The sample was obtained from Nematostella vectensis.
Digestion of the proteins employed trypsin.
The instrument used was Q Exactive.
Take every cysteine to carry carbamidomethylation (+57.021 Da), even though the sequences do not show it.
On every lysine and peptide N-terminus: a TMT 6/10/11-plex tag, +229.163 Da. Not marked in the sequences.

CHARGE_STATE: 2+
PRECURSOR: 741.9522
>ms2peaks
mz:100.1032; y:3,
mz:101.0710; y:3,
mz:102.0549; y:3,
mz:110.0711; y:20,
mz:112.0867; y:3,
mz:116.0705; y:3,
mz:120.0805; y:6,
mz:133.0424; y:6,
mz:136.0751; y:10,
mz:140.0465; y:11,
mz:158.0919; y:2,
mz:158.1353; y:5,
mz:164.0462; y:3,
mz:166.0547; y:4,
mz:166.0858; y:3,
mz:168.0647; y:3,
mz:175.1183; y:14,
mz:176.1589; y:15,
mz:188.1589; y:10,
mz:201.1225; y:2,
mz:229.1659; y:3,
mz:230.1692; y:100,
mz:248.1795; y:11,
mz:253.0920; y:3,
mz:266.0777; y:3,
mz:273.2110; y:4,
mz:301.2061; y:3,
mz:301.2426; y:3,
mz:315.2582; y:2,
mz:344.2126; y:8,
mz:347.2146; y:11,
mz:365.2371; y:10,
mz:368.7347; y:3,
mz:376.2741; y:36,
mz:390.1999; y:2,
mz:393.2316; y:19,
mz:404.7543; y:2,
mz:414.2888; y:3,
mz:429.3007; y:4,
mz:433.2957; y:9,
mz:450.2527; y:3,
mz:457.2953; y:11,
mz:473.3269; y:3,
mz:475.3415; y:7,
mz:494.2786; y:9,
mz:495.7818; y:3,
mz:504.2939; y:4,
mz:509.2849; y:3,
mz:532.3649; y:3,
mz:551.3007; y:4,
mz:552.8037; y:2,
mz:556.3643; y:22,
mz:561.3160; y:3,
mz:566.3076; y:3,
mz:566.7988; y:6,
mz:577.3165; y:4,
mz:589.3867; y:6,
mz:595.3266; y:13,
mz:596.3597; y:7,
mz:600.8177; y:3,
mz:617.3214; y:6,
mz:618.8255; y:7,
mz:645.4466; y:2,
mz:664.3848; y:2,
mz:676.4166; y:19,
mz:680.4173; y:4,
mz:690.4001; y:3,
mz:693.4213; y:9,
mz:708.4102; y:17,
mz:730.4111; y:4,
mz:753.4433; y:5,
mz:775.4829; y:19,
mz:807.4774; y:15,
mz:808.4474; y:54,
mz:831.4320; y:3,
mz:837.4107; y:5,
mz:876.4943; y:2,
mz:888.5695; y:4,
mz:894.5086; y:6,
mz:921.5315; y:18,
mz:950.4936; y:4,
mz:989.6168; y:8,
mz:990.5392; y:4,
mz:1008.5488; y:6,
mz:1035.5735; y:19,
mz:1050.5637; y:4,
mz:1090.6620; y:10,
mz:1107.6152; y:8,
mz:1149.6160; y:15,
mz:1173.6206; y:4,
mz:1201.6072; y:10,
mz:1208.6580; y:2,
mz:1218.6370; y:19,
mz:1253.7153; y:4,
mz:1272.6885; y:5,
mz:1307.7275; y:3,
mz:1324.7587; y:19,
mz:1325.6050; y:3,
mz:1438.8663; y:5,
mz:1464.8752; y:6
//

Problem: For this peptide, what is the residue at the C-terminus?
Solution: Lysine, symbol K.

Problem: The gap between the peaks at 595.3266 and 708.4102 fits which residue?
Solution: The gap comes to 113.0836. The residue that fits is leucine or isoleucine (L/I), residue mass 113.0841.

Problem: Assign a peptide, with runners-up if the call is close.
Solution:
* YTTIVSNVK (prob. 99%)

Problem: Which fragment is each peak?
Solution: 136.0751 -> imm Y, 230.1692 -> whole tag, 365.2371 -> a1, 376.2741 -> y1, 393.2316 -> b1, 475.3415 -> y2, 494.2786 -> b2, 577.3165 -> b3-H2O, 589.3867 -> y3, 595.3266 -> b3, 676.4166 -> y4, 680.4173 -> a4, 690.4001 -> b4-H2O, 708.4102 -> b4, 775.4829 -> y5, 807.4774 -> b5, 876.4943 -> b6-H2O, 888.5695 -> y6, 894.5086 -> b6, 989.6168 -> y7, 990.5392 -> b7-H2O, 1008.5488 -> b7, 1090.6620 -> y8, 1107.6152 -> b8

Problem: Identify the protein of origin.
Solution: Dynein heavy chain 5, axonemal (NEMVEDRAFT_v1g165696, A7S2L5), residues 485 to 493.

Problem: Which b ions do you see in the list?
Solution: b1, b2, b3, b4, b5, b6, b7 and b8.

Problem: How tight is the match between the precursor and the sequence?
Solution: With a calculated m/z of 741.9502, the error comes to +2.6 ppm.